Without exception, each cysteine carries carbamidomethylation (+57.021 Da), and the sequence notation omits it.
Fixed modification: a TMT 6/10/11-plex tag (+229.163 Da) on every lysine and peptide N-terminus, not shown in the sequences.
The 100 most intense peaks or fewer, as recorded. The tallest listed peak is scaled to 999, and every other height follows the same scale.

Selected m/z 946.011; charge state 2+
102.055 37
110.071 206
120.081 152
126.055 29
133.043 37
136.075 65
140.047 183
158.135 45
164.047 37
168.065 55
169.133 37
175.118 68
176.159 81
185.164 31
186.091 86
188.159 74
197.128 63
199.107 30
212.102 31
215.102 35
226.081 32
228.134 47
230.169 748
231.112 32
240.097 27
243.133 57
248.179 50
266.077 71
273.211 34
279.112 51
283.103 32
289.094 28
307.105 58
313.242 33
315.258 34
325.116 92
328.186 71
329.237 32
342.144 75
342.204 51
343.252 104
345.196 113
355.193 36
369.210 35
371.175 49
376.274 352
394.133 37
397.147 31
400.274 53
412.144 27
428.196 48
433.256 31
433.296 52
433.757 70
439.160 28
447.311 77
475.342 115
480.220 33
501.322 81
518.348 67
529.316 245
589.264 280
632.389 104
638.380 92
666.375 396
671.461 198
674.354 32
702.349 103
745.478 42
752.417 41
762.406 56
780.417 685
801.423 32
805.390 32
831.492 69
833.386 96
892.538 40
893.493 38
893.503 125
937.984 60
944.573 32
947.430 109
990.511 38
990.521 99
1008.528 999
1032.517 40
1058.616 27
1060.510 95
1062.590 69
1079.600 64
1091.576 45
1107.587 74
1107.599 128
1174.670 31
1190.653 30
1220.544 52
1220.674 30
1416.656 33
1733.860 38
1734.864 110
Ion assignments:
ion	m/z
y1	376.274
y2	475.342
y4	671.461
y5	831.492
y7	1058.616
b1	345.196
b3	589.264
b4	702.349
b5	833.386
b7	1060.510
b8	1220.544
b10	1416.656
a4	674.354
a5	805.390
a7	1032.517
Imm-E	102.055
Imm-C(cam)	133.043
cleaved tag	230.169
Peptide call: DEDIMNLCPVVK
Match confidence: 0.98
Modified residues: only the fixed ones
Backbone bonds with an ion: 8 of 11
Source protein: Clu domain-containing protein (NEMVEDRAFT_v1g60050, A7RFD0)
Residues: 878-889
Protein's organism: Nematostella vectensis
Order taken from the database: E2-D3, N6-L7, P9-V10

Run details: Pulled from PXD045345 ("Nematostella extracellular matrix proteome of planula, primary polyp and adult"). The sample analysed here came from Nematostella vectensis. Conditions of this sample: material: decellularized mesoglea (extracellular matrix). Digestion was done with trypsin. Note that the instrument was Q Exactive.